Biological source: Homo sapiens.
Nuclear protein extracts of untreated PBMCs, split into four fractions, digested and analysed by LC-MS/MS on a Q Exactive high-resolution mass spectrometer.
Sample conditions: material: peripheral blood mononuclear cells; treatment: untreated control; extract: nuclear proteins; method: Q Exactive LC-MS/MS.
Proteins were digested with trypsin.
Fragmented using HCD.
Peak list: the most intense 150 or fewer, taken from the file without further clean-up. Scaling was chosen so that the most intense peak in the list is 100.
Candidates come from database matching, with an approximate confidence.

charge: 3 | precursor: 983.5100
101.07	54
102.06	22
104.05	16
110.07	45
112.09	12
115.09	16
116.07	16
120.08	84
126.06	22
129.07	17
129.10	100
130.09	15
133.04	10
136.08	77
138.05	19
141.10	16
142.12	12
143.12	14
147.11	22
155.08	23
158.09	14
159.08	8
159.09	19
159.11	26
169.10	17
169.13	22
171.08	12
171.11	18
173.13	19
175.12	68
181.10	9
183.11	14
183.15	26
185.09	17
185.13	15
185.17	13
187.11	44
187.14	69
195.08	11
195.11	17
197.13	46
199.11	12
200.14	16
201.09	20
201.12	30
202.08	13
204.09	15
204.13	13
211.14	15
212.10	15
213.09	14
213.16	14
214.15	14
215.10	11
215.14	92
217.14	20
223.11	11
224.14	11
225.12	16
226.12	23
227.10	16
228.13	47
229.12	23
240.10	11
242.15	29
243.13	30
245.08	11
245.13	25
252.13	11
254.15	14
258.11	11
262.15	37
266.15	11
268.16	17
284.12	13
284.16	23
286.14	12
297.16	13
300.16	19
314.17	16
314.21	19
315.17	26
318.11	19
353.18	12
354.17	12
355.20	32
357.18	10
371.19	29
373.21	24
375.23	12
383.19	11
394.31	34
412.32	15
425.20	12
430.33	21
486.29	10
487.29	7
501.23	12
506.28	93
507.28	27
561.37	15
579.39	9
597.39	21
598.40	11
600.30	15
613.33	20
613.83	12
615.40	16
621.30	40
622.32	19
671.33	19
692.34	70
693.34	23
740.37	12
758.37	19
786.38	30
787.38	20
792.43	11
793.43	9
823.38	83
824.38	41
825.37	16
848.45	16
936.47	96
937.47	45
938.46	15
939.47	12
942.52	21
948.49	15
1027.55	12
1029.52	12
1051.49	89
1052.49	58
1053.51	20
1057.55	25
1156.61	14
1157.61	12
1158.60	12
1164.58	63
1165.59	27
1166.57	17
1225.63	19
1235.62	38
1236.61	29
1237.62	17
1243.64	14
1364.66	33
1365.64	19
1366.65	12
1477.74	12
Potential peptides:
- LTSAIAKQEDVSVQLEALDIMADMLSR at M+1 (confidence 0.90)
Backbone bonds with an ion: 20 of 26
Order not shown by the fragments: L1-T2, S3-A4, A6-E9, V13-Q14
Matched peaks: y1 at 175.12, y2 at 262.15, y3 at 375.23, y4 at 506.28, y5 at 621.30, y6 at 692.34, y7 at 823.38, y8 at 936.47, y9 at 1051.49, y10 at 1164.58, y11 at 1235.62, y12 at 1364.66, y13 at 1477.74, b2 at 215.14, b4 at 373.21, b5 at 486.29, b9 at 942.52, b10 at 1057.55, b11 at 1156.61, b12 at 1243.64, b15++ at 792.43, y1-NH3 at 158.09, y2-NH3 at 245.13, b2-H2O at 197.13, b3-H2O at 284.16, b4-H2O at 355.20, b12-H2O at 1225.63, b12-H2O++ at 613.33, b16-NH3++ at 848.45, a2 at 187.14, int(VS-CO) at 159.11, int(VS-H2O) at 169.10, int(LS-CO) at 173.13, int(LS-H2O) at 183.11, int(AI) at 185.13, int(VS) at 187.11, int(AK) at 200.14, int(EA) at 201.09, int(LS) at 201.12, int(QL-CO) at 214.15, int(DV) at 215.10, int(LE-H2O) at 225.12, int(VQ) at 228.13, int(LD) at 229.12, int(QE-H2O) at 240.10, int(QL) at 242.15, int(LE) at 243.13, int(ED) at 245.08, int(QE) at 258.11, int(SVQ-H2O) at 297.16, int(ALD) at 300.16, int(LEA) at 314.17, int(SVQ) at 315.17, int(MAD) at 318.11, int(QLE-H2O) at 353.18, int(QLE) at 371.19, int(KQED) at 501.23, immonium Q at 101.07, immonium E at 102.06, immonium M at 104.05, immonium R-NH3 at 112.09, b5 isotope at 487.29, y4 isotope at 507.28, b12-H2O++ isotope at 613.83, y6 isotope at 693.34, y7 isotope at 824.38, y8 isotope at 937.47, y8 2nd isotope at 938.46, y8 3rd isotope at 939.47, y9 isotope at 1052.49, b11 isotope at 1157.61, y10 isotope at 1165.59, y11 isotope at 1236.61, y11 2nd isotope at 1237.62